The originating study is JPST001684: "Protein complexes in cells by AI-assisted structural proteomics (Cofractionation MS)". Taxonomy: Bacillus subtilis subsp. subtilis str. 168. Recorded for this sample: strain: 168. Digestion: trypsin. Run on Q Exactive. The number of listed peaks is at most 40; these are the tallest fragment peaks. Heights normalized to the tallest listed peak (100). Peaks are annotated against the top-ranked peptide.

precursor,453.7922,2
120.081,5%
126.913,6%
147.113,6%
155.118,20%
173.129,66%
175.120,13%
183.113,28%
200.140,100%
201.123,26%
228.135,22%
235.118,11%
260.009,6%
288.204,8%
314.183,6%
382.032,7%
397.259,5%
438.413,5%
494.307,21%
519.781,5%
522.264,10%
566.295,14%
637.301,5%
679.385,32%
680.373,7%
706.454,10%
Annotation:
| m/z | ion |
|---|---|
| 147.11 | y1 |
| 397.26 | y3 |
| 494.31 | y4 |
| 706.45 | y6 |
| 201.12 | b2 |
| 183.11 | b2-H2O |
| 173.13 | a2 |
Candidate: SLVLPHLK
How sure: probable
Mods: none
Precursor mass error: +0.0 ppm
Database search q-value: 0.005
Species: Bacillus subtilis
Precursor neutral mass: 905.570 Da
Termini: one end was not made by the enzyme